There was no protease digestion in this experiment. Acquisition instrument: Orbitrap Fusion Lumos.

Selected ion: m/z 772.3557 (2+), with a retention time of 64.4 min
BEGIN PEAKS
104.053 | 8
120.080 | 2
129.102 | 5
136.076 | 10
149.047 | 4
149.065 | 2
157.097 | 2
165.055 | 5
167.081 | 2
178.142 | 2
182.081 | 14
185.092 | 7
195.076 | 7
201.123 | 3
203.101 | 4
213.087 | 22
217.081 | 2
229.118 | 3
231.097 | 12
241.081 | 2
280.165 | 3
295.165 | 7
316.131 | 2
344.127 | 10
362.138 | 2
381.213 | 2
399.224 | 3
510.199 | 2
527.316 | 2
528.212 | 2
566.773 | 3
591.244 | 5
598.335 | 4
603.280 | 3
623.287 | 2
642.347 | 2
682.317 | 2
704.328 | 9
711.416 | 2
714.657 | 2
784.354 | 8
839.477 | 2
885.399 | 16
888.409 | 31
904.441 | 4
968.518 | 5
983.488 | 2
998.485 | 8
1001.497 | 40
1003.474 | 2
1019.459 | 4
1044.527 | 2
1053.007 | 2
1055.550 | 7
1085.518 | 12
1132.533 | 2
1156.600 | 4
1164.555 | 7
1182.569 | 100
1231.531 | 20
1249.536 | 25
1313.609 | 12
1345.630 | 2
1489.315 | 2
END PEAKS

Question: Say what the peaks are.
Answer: 1182.569 [y(10)+], 1249.536 [b(11)+], 213.087 [b(2)-H2O+], 1231.531 [b(11)-H2O+], 885.399 [y(7)+], 182.081 [y(1)+], 231.097 [b(2)+], 1085.518 [y(9)+], 1313.609 [y(11)+], 136.076 [immonium Y], 344.127 [b(3)-H2O+], 998.485 [y(8)+], 104.053 [immonium M], 784.354 [y(6)+], 295.165 [y(2)+], 185.092 [internal PS], 1164.555 [y(10)-H2O+], 203.101 [a(2)+], 201.123 [internal SI], 399.224 [internal PSIT], 229.118 [internal DL], 642.347 [internal PSITKD], 527.316 [internal PSITK], 362.138 [b(3)+], 528.212 [b(5)-H2O+], 1003.474 [b(9)+], 316.131 [internal MPS], 167.081 [internal PS-H2O], 157.097 [internal PS-CO]

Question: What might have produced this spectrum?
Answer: ETMPSITKDMDLY
Conf.: 0.99

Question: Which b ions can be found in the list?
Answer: b2, b3, b9 and b11.

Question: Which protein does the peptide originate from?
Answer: Methylmalonate-semialdehyde/malonate-semialdehyde dehydrogenase [acylating], mitochondrial (ALDH6A1, Q02252), residues 158 to 170.

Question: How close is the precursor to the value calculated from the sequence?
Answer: A theoretical m/z of 772.3546 puts the error at +1.5 ppm.

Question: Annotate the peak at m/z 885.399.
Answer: The peak at m/z 885.399 is assigned to y(7)+, which represents the last 7 residues (TKDMDLY), charge 1+.